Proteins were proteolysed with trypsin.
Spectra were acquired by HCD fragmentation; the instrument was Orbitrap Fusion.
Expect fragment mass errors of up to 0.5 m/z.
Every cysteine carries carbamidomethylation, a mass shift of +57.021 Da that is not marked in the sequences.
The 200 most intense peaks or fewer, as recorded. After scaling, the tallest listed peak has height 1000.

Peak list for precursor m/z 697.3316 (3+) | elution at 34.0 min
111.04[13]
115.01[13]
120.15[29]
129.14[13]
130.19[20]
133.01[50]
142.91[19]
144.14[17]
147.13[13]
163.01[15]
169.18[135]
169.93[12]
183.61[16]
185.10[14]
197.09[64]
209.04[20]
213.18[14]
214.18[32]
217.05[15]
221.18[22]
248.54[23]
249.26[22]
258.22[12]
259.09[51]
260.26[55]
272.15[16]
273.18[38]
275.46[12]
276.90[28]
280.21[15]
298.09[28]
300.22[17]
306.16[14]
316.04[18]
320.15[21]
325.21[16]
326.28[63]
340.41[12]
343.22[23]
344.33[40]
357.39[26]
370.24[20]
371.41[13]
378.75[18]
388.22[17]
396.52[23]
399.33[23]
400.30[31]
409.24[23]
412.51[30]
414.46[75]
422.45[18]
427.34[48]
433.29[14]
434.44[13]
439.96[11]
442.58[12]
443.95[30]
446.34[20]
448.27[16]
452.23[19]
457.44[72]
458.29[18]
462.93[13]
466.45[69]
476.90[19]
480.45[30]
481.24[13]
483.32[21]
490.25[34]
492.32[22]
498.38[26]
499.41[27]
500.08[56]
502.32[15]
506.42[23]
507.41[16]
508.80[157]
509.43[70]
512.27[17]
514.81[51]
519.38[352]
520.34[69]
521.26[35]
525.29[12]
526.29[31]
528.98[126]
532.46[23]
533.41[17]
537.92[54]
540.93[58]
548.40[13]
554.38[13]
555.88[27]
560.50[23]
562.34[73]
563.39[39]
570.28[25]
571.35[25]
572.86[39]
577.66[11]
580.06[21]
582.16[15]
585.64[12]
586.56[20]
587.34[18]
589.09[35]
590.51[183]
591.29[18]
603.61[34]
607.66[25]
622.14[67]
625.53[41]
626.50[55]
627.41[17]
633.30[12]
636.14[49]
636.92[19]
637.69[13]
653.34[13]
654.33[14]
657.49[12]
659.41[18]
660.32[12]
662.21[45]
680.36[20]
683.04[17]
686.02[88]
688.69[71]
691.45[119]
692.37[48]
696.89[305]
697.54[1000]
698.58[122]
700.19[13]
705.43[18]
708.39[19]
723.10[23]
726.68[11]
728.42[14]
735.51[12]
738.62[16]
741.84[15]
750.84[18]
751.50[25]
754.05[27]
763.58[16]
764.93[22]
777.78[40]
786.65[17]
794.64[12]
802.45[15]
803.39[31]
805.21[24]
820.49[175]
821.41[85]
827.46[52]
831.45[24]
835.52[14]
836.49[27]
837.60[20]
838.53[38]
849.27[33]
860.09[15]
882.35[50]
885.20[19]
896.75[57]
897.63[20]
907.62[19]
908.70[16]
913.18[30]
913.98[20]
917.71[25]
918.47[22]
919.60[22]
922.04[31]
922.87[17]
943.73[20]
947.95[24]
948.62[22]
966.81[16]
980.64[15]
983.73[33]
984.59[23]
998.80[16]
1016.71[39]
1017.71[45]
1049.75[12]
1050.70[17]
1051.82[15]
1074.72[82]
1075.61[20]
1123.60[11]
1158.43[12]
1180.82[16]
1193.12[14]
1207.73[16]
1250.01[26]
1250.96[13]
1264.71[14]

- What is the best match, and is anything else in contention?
  IYREPPASCPVETAPSCR
Certainty: 99%

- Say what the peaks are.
  249.26 a2+
414.46 b7++
433.29 b3+
508.80 y9++
519.38 y4+
520.34 y4+ isotope
528.98 b9-H2O++
537.92 b9++
562.34 b4+
589.09 y10++
590.51 y5+
636.14 b11++
691.45 y6+
692.37 y6+ isotope
820.49 y7+
821.41 y7+ isotope
827.46 b7+
1016.71 y9+
1074.72 b9+
1075.61 b9+ isotope

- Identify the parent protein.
  Uncharacterized protein (KEC54_06745, A0AAX3WL47), residues 89 to 106 (shared; other genes: 2).

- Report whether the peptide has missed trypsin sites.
  1, namely after R3.

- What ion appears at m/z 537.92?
  The identity of the m/z 537.92 peak is b9++: the first 9 residues (IYREPPASC), charge 2+.